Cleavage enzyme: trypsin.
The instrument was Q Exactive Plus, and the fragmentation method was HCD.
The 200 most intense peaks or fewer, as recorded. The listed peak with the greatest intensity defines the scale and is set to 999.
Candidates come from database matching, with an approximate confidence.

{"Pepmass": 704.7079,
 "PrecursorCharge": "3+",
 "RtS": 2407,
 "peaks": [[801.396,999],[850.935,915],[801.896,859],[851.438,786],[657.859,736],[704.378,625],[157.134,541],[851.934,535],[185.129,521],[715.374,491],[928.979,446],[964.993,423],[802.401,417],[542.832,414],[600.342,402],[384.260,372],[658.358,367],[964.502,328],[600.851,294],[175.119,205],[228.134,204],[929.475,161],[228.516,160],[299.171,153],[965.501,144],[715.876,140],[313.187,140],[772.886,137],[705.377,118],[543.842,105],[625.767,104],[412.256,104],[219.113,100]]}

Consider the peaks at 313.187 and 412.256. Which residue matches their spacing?
For a gap of 99.069, the match is valine (V), with residue mass 99.068.

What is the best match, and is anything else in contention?
ALAGVVGDN(deam)DDQTAGIAIVRR, secure

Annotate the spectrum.
157.134 a2
175.119 y1
185.129 b2
228.134 internal AGV
313.187 b4
384.260 a5
412.256 b5
542.832 y10++
600.342 y11++
657.859 y12++
658.358 y12++ iso1
715.374 y13++
715.876 y13++ iso1
772.886 y14++
801.396 y15++
801.896 y15++ iso1
802.401 y15++ iso2
850.935 y16++
851.438 y16++ iso1
851.934 y16++ iso2
928.979 y18++
929.475 y18++ iso1
964.502 y19++